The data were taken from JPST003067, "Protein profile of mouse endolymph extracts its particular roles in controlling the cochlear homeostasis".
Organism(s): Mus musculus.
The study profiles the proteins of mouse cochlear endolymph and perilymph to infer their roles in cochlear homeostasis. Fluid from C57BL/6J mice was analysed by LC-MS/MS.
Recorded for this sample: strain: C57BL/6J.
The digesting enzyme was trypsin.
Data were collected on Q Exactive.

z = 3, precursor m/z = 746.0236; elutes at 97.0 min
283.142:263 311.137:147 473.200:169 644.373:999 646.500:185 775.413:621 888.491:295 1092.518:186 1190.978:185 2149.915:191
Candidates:
1) YFDSFGDLSSASAIMGNAK(+27.99)VK [long shot]
Neutral mass: 2235.049 Da
Ion assignments:
283.142 263 a2
311.137 147 b2
473.200 169 unknown
644.373 999 y6
646.500 185 unknown
775.413 621 y7
888.491 295 y8
1092.518 186 unknown
1190.978 185 unknown
2149.915 191 unknown